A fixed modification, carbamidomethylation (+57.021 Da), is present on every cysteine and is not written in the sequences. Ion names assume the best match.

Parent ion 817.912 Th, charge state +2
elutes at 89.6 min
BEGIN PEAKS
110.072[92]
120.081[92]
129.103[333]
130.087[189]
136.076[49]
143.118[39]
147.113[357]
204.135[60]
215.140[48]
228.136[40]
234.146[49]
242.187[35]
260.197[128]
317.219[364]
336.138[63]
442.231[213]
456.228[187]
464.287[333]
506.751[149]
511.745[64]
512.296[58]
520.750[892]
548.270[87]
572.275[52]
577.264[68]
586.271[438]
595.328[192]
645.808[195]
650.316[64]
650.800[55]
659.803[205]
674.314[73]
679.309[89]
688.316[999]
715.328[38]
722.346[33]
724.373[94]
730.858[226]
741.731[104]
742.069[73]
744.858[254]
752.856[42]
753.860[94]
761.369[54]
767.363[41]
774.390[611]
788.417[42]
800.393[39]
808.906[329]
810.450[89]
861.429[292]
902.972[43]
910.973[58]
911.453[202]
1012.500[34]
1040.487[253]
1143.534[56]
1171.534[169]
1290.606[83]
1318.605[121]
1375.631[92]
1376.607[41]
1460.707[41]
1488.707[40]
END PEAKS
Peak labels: 688.316 [b11^2], 520.750 [b8^2], 774.390 [b6], 586.271 [b9^2], 317.219 [y3], 147.113 [y1], 129.103 [y1-H2O], 464.287 [y4], 808.906 [prec-H2O^2], 861.429 [y7], 744.858 [b12^2], 1040.487 [b8], 659.803 [b10^2], 911.453 [b7], 595.328 [y5], 130.087 [y1-NH3], 456.228 [b7^2], 1171.534 [b9], 260.197 [y2], 1318.605 [b10], 724.373 [y6], 110.072 [imm H], 1375.631 [b11], 120.081 [imm F], 679.309 [b11-H2O^2], 1290.606 [a10], 577.264 [b9-H2O^2], 511.745 [b8-H2O^2], 336.138 [int(MFG)], 512.296 [b4], 1143.534 [a9], 650.800 [b10-H2O^2], 761.369 [y12^2], 752.856 [y12-NH3^2], 1460.707 [a12], 228.136 [b2], 1488.707 [b12], 242.187 [y2-H2O], 1012.500 [a8]
Best match: INQRFDHEMFGLK [99%]
Modified residues: none; Calculated monoisotopic mass: 1633.8035 Da; Bond coverage: 10 of 12; Source protein: Flavin-containing monooxygenase 5 (FMO5, P49326); Order not fixed by the main ion series: Q3-R4, F5-D6

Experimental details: The sample was sourced from Homo sapiens. Conditions of this sample: method: Q Exactive, LC-MS/MS. The digest was prepared with trypsin. Fragmentation was done with HCD.